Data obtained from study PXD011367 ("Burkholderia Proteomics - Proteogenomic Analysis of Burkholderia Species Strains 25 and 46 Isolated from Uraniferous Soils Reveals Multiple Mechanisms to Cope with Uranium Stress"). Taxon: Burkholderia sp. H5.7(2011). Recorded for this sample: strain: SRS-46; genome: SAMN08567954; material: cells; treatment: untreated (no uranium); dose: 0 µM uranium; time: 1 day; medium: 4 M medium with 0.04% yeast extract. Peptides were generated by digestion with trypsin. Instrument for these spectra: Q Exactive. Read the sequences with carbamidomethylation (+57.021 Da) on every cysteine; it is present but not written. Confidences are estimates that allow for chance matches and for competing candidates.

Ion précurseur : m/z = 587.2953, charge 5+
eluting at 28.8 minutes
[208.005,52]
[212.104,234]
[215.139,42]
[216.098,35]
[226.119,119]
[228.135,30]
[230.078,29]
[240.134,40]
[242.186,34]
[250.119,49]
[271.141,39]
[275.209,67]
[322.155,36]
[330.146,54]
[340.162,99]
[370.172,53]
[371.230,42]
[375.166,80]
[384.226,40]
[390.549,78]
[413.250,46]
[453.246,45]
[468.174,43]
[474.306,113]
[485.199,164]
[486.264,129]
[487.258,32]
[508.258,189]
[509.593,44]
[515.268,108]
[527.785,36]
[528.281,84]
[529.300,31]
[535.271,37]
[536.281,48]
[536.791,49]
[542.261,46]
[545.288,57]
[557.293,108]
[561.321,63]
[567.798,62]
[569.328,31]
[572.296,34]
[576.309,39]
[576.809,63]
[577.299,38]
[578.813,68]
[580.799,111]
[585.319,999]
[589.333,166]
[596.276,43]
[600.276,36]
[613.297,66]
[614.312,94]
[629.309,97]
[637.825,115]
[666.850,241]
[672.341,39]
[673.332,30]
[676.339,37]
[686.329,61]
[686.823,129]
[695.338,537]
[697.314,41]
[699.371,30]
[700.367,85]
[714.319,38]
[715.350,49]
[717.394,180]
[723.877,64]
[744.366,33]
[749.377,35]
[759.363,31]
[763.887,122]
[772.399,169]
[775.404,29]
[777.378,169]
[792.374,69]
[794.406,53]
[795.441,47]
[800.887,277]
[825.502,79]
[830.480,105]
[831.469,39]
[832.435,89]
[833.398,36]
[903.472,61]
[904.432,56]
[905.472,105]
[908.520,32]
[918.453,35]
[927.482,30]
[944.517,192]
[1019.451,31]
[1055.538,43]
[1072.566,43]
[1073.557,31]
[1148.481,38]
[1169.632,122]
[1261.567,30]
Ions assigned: {"y10 2+": 585.319, "b13 2+": 695.338, "b15 2+": 800.887, "y11 2+": 666.850, "int(PN)": 212.104, "y8": 944.517, "y6": 717.394, "y13 2+": 772.399, "b7": 777.378, "y5": 589.333, "int(PSAND)": 485.199, "b13-NH3 2+": 686.823, "b4": 486.264, "y10": 1169.632, "y13-NH3 2+": 763.887, "int(PQ)": 226.119, "b12 2+": 637.825, "y4": 474.306, "b11 2+": 580.799, "y13 3+": 515.268, "b5": 557.293, "b8": 905.472, "y7": 830.480, "int(PQN)": 340.162, "b12-NH3 2+": 629.309, "b6": 614.312, "y6-NH3": 700.367, "y9-NH3 2+": 528.281, "int(PNY)": 375.166, "y10 3+": 390.549, "b15-NH3 2+": 792.374, "y2": 275.209, "y12 2+": 723.877, "y10-NH3 2+": 576.809, "b13-H2O 2+": 686.329, "b10 2+": 545.288, "int(PSAN)": 370.172, "y9 2+": 536.791, "y12-NH3 2+": 715.350, "b10-H2O 2+": 536.281, "b8 2+": 453.246, "y9-NH3": 1055.538, "y9": 1072.566, "b3": 371.230, "int(KPSA)": 384.226, "y10-H2O 2+": 576.309, "int(PNYPQN)": 714.319, "int(PNYPQ)": 600.276, "y9-H2O 2+": 527.785, "y5-NH3": 572.296, "b2": 242.186, "a5": 529.300, "b7-H2O": 759.363, "int(NL)": 228.135, "y8-NH3": 927.482, "y6-H2O": 699.371, "int(ND)": 230.078}
Putative IDs:
- KLEDAGYKPSANDPNYPQNLQDAQKK	confident
Modifications: none | Matched intensity: 76% | Backbone bonds with an ion: 21 of 25 | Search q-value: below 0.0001 | Neutral mass: 2931.440 Da